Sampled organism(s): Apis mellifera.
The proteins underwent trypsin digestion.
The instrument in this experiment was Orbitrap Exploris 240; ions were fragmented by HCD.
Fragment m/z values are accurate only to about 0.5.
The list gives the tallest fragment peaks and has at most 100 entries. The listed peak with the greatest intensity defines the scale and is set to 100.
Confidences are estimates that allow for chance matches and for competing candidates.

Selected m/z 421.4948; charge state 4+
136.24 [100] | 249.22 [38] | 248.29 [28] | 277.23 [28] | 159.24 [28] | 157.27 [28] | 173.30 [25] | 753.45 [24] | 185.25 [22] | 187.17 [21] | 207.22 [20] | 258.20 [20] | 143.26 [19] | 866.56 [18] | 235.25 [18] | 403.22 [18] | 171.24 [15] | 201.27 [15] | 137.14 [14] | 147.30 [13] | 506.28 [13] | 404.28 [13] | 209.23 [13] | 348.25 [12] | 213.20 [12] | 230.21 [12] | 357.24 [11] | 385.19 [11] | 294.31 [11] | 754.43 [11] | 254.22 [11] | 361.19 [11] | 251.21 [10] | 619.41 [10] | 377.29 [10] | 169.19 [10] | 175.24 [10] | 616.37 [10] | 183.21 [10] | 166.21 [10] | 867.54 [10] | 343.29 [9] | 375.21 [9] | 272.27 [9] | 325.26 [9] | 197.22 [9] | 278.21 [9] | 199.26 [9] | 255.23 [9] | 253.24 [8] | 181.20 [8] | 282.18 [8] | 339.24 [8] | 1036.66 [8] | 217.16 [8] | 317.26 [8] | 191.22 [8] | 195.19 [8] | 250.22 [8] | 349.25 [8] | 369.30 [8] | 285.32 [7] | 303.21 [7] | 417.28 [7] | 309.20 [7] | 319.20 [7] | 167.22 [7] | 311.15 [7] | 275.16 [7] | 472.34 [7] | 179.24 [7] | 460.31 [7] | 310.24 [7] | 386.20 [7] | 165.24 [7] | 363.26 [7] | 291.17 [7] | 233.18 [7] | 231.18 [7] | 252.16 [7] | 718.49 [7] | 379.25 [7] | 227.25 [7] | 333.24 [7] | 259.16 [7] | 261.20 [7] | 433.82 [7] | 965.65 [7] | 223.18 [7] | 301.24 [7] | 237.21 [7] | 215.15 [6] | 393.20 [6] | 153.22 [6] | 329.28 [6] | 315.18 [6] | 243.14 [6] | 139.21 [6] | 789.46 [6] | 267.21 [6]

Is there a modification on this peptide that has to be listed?
No, none.

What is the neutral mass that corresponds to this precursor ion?
In daltons, 1681.950, from (m/z − 1.00728) × 4.

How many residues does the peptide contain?
15 residues.

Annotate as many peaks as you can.
147.30 -> y1+, 248.29 -> y2+, 363.26 -> y3+, 460.31 -> y4+, 616.37 -> y5+, 753.45 -> y6+, 377.29 -> y6++, 866.56 -> y7+, 433.82 -> y7++, 965.65 -> y8+, 1036.66 -> y9+, 277.23 -> b2+, 348.25 -> b3+, 230.21 -> y2-H2O+, 249.22 -> a2+, 619.41 -> a6+, 136.24 -> Imm-Y, 754.43 -> y6+ 13C, 867.54 -> y7+ 13C

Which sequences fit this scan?
LYALSVAVIHRPDTK
Conf.: 0.99

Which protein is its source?
Hexamerin 70b (Hex70b, Q6J4Q1), residues 139 to 153.

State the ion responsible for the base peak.
Assignment for m/z 136.24: Imm-Y, i.e. the immonium ion of tyrosine.

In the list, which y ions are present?
y1, y2, y3, y4, y5, y6, y7, y8 and y9.